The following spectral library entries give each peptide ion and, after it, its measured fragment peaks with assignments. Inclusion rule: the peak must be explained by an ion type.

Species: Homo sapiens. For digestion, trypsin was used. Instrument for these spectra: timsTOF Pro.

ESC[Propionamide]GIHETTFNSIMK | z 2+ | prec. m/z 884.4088
875.4020: 100 <precursor-H2O++>
1207.5765: 34 <y10>
698.3015: 19 <b6>
1377.5688: 19 <b12>
776.8743: 18 <y13++ isotope>
543.2256: 18 <b5-H2O>
827.3339: 16 <b7>
448.1485: 15 <b4>
680.2838: 15 <b6-H2O>
689.2914: 15 <b12++>
739.3825: 14 <y6>
776.3702: 14 <y13++>
941.4755: 14 <y8>
910.3710: 11 <b8-H2O>
592.3091: 9 <y5>
809.3293: 7 <b7-H2O>
652.3269: 6 <y11-NH3++>
660.8295: 6 <y11++>
928.3831: 6 <b8>
478.2661: 6 <y4>
1473.6519: 5 <b13-NH3>
604.2937: 5 <y10++>
1070.5138: 5 <y9>
278.1543: 5 <y2>
810.8718: 5 <y14-H2O++>
Probability: 99%

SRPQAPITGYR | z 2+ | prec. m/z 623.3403
1002.5367: 100 <y9>
706.3873: 49 <y6>
614.8296: 43 <precursor-NH3++>
501.7754: 36 <y9++>
777.4232: 27 <y7>
905.4784: 27 <y8>
540.2910: 22 <b5>
227.1163: 20 <b2-NH3>
908.4971: 18 <b9>
722.4327: 14 <a7>
750.4246: 14 <b7>
512.2942: 13 <a5>
297.1558: 9 <PQA internal>
689.3661: 8 <y6-NH3>
571.3069: 7 <y10-NH3++>
614.3301: 6 <precursor-H2O++>
1071.5696: 6 <b10>
479.2254: 6 <y4-NH3>
496.2493: 5 <y4>
Probability: 99%

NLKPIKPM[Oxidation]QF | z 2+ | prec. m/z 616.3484
876.4641: 100 <y7>
538.2345: 65 <y4>
812.4654: 44 <y7-CH4SO>
502.7862: 20 <y8++>
584.3481: 20 <precursor-CH4SO++>
666.3288: 19 <y5>
608.3364: 19 <precursor-NH3++ isotope>
1004.5596: 16 <y8>
607.8344: 13 <precursor-NH3++>
779.4103: 10 <y6>
694.4579: 7 <b6>
200.1380: 7 <a2>
339.2421: 7 <LKP internal>
602.3276: 6 <y5-CH4SO>
521.2100: 6 <y4-NH3>
438.7368: 5 <y7++>
566.3710: 4 <b5>
859.4430: 4 <y7-NH3>
441.1773: 4 <y3>
356.2358: 4 <b3>
559.3307: 3 <y9++>
938.5588: 3 <b8>
Probability: 98%

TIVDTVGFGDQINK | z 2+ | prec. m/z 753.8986
878.4364: 100 <y8>
1193.5728: 44 <y11>
977.5031: 37 <y9>
674.3508: 37 <y6>
1292.6416: 35 <y12>
821.4155: 29 <y7>
512.2716: 25 <b5-H2O>
611.3411: 21 <b6-H2O>
1078.5464: 21 <y10>
530.2832: 19 <b5>
502.2967: 19 <y4>
429.2382: 14 <b4>
298.1418: 11 <VDT-H2O internal>
316.1518: 11 <VDT internal>
374.2394: 10 <y3>
686.3714: 9 <b7>
629.3520: 8 <b6>
617.3276: 7 <y5>
1274.6301: 5 <y12-H2O>
861.4227: 5 <y8-NH3>
668.3707: 5 <b7-H2O>
301.1144: 5 <GDQ internal>
646.8263: 4 <y12++>
261.1579: 4 <y2>
485.2757: 4 <y4-NH3>
1275.6082: 4 <y12-NH3>
411.2251: 3 <b4-H2O>
530.7750: 3 <y10-H2O++>
638.3273: 3 <y12-H2O++ isotope>
657.3259: 3 <y6-NH3>
601.3572: 3 <a6>
314.2094: 3 <b3>
745.3819: 3 <precursor-NH3++>
637.8269: 3 <y12-H2O++>
703.3811: 2 <y13++>
804.3884: 2 <y7-NH3>
215.1380: 2 <b2>
1177.5714: 2 <y11-NH3 isotope>
1176.5596: 2 <y11-NH3>
600.2929: 2 <y5-NH3>
1005.4831: 2 <b10>
Probability: 99%